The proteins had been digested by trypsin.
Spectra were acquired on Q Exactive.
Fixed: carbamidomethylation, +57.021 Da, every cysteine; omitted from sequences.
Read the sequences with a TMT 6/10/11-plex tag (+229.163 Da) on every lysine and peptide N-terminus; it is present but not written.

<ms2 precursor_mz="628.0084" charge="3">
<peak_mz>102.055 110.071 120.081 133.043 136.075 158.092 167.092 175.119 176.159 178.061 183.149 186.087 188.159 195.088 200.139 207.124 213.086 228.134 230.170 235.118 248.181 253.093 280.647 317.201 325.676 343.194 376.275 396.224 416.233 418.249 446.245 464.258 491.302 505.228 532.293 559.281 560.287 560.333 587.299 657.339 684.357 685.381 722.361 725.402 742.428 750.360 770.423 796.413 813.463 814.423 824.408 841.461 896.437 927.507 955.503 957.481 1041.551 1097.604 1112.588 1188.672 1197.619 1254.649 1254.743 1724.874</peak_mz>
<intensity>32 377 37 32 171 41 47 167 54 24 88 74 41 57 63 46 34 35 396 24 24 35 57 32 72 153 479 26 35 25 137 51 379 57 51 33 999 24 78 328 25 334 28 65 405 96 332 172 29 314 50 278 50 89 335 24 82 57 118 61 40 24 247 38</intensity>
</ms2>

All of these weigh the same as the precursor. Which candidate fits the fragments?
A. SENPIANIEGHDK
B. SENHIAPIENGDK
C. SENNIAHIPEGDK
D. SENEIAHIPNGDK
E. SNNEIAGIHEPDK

Which one? A, SENPIANIEGHDK.

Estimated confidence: firm, 99%
Annotation: b3 560.287 | y1 376.275 | a5 742.428 | whole tag 230.170 | y2 491.302 | imm H 110.071 | b7 955.503 | y4 685.381 | b5 770.423 | b4 657.339 | y5 814.423 | b6 841.461 | y5-H2O 796.413 | y4 2+ 343.194 | b2 446.245 | y8 1112.588 | y6 927.507 | y7 1041.551 | internal AN 186.087 | internal NI-CO 200.139 | internal GH 195.088 | a3 532.293 | y6 2+ 464.258 | internal GH-CO 167.092 | internal AN-CO 158.092 | b9 1197.619 | internal HD 253.093 | internal NI 228.134 | b1 317.201 | imm E 102.055 | a6 813.463 | internal NPIA 396.224 | a2 418.249 | b10 1254.649